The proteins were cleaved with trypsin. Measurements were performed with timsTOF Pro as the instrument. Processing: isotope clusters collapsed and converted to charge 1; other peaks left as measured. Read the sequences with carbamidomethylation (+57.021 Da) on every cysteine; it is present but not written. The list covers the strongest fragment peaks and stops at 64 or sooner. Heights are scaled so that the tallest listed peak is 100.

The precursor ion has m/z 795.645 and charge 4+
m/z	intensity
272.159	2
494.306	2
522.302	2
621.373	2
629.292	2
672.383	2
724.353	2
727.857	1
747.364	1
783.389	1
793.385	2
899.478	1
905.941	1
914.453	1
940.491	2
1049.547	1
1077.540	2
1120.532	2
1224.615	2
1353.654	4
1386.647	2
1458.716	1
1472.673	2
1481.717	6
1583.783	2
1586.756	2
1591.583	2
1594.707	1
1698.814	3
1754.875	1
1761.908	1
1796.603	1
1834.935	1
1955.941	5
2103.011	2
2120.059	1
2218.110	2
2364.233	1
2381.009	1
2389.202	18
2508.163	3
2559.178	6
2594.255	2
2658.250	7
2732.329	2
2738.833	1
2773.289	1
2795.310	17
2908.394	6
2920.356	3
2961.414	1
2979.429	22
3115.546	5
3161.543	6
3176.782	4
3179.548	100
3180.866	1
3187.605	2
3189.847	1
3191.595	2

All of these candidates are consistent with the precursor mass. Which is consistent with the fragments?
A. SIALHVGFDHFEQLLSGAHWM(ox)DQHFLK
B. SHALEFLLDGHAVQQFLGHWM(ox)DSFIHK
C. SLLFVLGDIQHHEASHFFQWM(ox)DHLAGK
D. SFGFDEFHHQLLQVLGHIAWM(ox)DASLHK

A (SIALHVGFDHFEQLLSGAHWM(ox)DQHFLK).

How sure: 98%
Ion assignments: {"3179.548": "precursor", "2979.429": "y25", "2795.310": "y23", "2658.250": "y22", "2908.394": "y24", "2559.178": "y21", "1481.717": "b13", "1955.941": "y16", "1353.654": "b12", "2920.356": "b25", "2508.163": "b22", "940.491": "b9", "494.306": "a5", "272.159": "b3", "2594.255": "y22-CH4SO", "672.383": "y5", "1224.615": "b11", "1077.540": "b10", "1472.673": "y12", "522.302": "b5", "2103.011": "y17", "621.373": "b6", "629.292": "y9^2+", "793.385": "y13^2+", "1120.532": "y8", "2961.414": "y25-H2O", "747.364": "y18^3+", "1049.547": "a10", "727.857": "y24^4+", "2773.289": "b24"}